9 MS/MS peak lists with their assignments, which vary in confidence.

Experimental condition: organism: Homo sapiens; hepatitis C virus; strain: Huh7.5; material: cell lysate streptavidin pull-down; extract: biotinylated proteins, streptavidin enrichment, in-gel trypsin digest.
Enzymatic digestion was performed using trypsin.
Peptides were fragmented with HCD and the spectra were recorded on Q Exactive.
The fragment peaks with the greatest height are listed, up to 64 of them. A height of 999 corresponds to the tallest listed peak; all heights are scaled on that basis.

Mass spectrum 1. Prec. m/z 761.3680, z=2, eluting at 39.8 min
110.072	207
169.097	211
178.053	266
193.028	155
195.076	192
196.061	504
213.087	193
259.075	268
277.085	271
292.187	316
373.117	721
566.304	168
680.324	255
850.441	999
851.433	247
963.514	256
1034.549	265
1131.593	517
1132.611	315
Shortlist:
1) EM(+15.99)NPALGIDC(+57.02)LHK(+8.01), 99%
PTMs: oxidation on M2, carbamidomethylation on C10 and a heavy SILAC label on K13
Theoretical neutral mass: 1520.7207 Da
Share of listed intensity explained: 73%
Bonds covered: 7 of 12
Measured neutral mass: 1520.721 Da
Annotation:
- 110.072: immonium H
- 169.097: int. PA
- 213.087: b2-CH4SO+
- 259.075: b2-H2O+
- 277.085: b2+
- 292.187: y2+
- 373.117: b3-H2O+
- 566.304: y10++
- 680.324: y5+
- 850.441: y7+
- 963.514: y8+
- 1034.549: y9+
- 1131.593: y10+

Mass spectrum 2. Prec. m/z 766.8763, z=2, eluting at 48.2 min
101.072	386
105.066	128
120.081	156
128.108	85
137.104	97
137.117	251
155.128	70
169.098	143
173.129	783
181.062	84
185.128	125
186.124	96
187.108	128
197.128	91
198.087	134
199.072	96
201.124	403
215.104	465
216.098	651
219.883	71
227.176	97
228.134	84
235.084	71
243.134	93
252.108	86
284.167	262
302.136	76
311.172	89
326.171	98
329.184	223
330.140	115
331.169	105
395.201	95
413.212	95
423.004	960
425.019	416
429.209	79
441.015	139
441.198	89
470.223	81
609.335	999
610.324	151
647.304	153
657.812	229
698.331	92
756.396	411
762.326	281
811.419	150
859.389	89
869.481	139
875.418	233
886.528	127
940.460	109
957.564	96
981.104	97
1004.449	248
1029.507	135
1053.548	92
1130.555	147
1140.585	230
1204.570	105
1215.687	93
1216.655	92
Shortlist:
1) VDSTTC(+57.02)LFPVEEK(+8.01), 99%
PTMs: carbamidomethylation on C6 and a heavy SILAC label on K13
Theoretical neutral mass: 1531.7320 Da
Share of listed intensity explained: 29%
Bonds covered: 10 of 12
Measured neutral mass: 1531.738 Da
Annotation:
- 120.081: immonium F
- 137.117: y1-H2O+
- 155.128: y1+
- 187.108: a2+
- 215.104: b2+
- 284.167: y2+
- 302.136: b3+
- 326.171: int. PVE
- 395.201: y3-H2O+
- 413.212: y3+
- 609.335: y5+
- 756.396: y6+
- 869.481: y7+
- 1029.507: y8+
- 1130.555: y9+

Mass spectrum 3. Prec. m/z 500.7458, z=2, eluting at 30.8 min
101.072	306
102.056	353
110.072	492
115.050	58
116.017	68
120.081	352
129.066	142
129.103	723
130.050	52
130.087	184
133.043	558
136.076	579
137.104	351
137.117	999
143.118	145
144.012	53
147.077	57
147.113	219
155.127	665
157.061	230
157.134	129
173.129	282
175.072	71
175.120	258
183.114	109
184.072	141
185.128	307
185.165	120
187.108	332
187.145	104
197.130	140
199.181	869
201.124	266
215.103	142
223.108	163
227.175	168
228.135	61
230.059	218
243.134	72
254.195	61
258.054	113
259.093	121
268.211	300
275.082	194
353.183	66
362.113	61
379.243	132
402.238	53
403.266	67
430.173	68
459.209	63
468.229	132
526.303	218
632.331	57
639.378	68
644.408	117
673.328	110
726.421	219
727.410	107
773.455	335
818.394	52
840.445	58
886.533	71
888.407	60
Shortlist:
1) C(+57.02)NSLEEIK(+8.01), 99%
PTMs: carbamidomethylation on C1 and a heavy SILAC label on K8
Theoretical neutral mass: 999.4786 Da
Share of listed intensity explained: 29%
Bonds covered: 6 of 7
Measured neutral mass: 999.477 Da
Annotation:
- 102.056: immonium E
- 133.043: a1+
- 137.117: y1-H2O+
- 155.127: y1+
- 258.054: b2-NH3+
- 268.211: y2+
- 275.082: b2+
- 362.113: b3+
- 379.243: y3-H2O+
- 526.303: y4+
- 639.378: y5+
- 726.421: y6+
- 840.445: y7+

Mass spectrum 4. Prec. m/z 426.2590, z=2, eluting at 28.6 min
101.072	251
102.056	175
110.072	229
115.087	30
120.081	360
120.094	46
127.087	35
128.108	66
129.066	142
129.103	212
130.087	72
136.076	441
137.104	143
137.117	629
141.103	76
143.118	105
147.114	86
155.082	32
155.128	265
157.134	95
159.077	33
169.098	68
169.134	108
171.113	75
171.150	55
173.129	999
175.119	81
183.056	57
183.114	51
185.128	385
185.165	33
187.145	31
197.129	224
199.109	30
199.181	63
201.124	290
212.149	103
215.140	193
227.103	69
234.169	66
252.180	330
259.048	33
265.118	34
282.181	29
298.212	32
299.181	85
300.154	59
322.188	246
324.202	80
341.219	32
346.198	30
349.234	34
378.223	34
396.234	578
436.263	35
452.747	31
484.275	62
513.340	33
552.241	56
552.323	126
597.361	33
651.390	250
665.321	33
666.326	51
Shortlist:
1) TVVGVPSGK(+8.01), 99%
PTMs: a heavy SILAC label on K9
Theoretical neutral mass: 850.5004 Da
Share of listed intensity explained: 39%
Bonds covered: 6 of 8
Measured neutral mass: 850.503 Da
Annotation:
- 137.117: y1-H2O+
- 155.128: y1+
- 173.129: a2+
- 183.114: b2-H2O+
- 201.124: b2+
- 212.149: y2+
- 282.181: b3-H2O+
- 299.181: y3+
- 378.223: y4-H2O+
- 396.234: y4+
- 552.323: y6+
- 651.390: y7+

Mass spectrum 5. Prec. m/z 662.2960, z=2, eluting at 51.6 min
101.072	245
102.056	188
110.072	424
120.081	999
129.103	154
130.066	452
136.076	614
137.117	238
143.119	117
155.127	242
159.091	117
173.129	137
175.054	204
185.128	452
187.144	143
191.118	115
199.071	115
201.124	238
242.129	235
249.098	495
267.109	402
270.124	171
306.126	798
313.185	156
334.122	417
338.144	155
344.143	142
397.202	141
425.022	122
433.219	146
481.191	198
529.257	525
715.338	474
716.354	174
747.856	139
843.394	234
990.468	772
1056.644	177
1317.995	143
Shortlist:
1) M(+15.99)WFQWSEQR(+10.01), 90%
2) MW(+15.99)FQWSEQR(+10.01), 5%
Positional isomers that this scan does not fully resolve.
PTMs: oxidation on M1 and a heavy SILAC label on R9
Theoretical neutral mass: 1322.5742 Da
Share of listed intensity explained: 50%
Bonds covered: 6 of 8
Measured neutral mass: 1322.577 Da
Annotation (first sequence):
- 101.072: immonium Q
- 102.056: immonium E
- 120.081: immonium F
- 159.091: immonium W
- 185.128: y1+
- 270.124: b2-CH4SO+
- 306.126: a2+
- 313.185: y2+
- 334.122: b2+
- 481.191: b3+
- 529.257: y4+
- 715.338: y5+
- 843.394: y6+
- 990.468: y7+

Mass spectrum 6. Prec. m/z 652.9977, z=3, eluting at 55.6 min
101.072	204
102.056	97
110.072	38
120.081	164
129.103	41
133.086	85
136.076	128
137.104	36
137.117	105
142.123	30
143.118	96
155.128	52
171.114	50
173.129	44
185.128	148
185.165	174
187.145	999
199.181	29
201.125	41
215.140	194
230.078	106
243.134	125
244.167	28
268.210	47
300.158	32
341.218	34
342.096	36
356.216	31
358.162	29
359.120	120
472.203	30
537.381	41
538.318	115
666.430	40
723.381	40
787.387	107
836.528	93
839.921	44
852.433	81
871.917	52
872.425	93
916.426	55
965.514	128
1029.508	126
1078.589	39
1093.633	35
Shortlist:
1) TLNDELEIIEGM(+15.99)K(+8.01)FDR(+10.01), 80%
Measured neutral mass: 1955.971 Da
Annotation:
- 102.056: immonium E
- 120.081: immonium F
- 185.128: y1+
- 187.145: a2+
- 215.140: b2+
- 230.078: int. ND
- 243.134: int. EL
- 300.158: y2+
- 356.216: int. LEI
- 358.162: int. DEL
- 359.120: int. NDE
- 472.203: int. LNDE
- 787.387: y6+
- 839.921: y14-CH4SO++
- 852.433: y7-CH4SO+
- 871.917: y14++
- 872.425: y14++ 13C
- 916.426: y7+
- 965.514: y8-CH4SO+
- 1029.508: y8+

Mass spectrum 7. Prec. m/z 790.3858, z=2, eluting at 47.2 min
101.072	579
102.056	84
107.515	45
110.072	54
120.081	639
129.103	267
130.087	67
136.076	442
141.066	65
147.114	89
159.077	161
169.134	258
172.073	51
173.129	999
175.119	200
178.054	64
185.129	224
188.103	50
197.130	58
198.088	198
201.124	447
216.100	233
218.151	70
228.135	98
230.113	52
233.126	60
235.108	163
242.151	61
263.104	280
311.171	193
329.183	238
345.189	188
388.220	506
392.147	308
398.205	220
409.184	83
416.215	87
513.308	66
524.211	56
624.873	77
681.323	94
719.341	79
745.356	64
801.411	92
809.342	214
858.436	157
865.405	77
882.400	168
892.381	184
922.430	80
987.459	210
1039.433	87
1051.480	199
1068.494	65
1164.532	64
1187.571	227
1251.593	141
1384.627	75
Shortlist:
1) TVQSLEID(+57.02)LDSM(+15.99)R, 65%
2) TVQSLEIDLD(+57.02)SM(+15.99)R, 5%
Positional isomers that this scan does not fully resolve.
Measured neutral mass: 1578.757 Da
Annotation (first sequence):
- 101.072: immonium Q
- 102.056: immonium E
- 173.129: a2+
- 175.119: y1+
- 201.124: b2+
- 311.171: b3-H2O+
- 329.183: b3+
- 345.189: y3-CH4SO+
- 388.220: a4+
- 398.205: b4-H2O+
- 409.184: y3+
- 416.215: b4+
- 524.211: y4+
- 681.323: y11-H2O++
- 809.342: y6+
- 858.436: y7-CH4SO+
- 922.430: y7+
- 1051.480: y8+
- 1251.593: y10+

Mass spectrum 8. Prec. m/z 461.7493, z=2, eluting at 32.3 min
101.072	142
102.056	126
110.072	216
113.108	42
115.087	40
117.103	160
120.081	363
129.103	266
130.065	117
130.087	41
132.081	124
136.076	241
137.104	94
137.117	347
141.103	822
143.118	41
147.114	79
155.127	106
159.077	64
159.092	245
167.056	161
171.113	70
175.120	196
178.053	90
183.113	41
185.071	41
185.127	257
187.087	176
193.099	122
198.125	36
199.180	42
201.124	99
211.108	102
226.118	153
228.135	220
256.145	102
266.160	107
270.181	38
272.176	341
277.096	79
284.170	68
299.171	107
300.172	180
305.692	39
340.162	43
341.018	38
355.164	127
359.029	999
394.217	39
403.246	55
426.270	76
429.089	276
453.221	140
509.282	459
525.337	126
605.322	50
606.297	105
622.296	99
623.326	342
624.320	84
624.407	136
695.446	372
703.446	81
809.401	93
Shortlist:
1) LWNPQEK(+8.01), 99%
PTMs: a heavy SILAC label on K7
Theoretical neutral mass: 921.4800 Da
Share of listed intensity explained: 29%
Bonds covered: 5 of 6
Measured neutral mass: 921.484 Da
Annotation:
- 101.072: immonium Q
- 102.056: immonium E
- 137.117: y1-H2O+
- 155.127: y1+
- 159.092: immonium W
- 266.160: y2-H2O+
- 272.176: a2+
- 284.170: y2+
- 300.172: b2+
- 340.162: int. NPQ
- 355.164: int. PQE
- 394.217: y3-H2O+
- 509.282: y4+
- 606.297: y5-NH3+
- 622.296: b5-NH3+
- 623.326: y5+
- 809.401: y6+

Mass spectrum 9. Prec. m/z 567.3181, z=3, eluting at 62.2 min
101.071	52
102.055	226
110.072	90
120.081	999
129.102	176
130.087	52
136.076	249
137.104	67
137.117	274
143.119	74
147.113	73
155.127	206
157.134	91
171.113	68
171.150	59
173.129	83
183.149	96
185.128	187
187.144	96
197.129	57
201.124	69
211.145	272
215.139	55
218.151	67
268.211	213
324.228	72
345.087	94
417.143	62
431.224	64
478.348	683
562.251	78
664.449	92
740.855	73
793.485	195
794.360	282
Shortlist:
1) K(+8.01)M(+15.99)FESFIESVPLLK(+8.01), 99%
PTMs: a heavy SILAC label on K1, oxidation on M2 and a heavy SILAC label on K14
Theoretical neutral mass: 1698.9237 Da
Share of listed intensity explained: 66%
Bonds covered: 7 of 13
Measured neutral mass: 1698.932 Da
Annotation:
- 102.055: immonium E
- 120.081: immonium F
- 137.117: y1-H2O+
- 155.127: y1+
- 183.149: int. PL-CO
- 197.129: int. VP
- 211.145: int. PL
- 268.211: y2+
- 324.228: int. PLL
- 431.224: b3+
- 478.348: y4+
- 664.449: y6+
- 793.485: y7+
- 794.360: b6+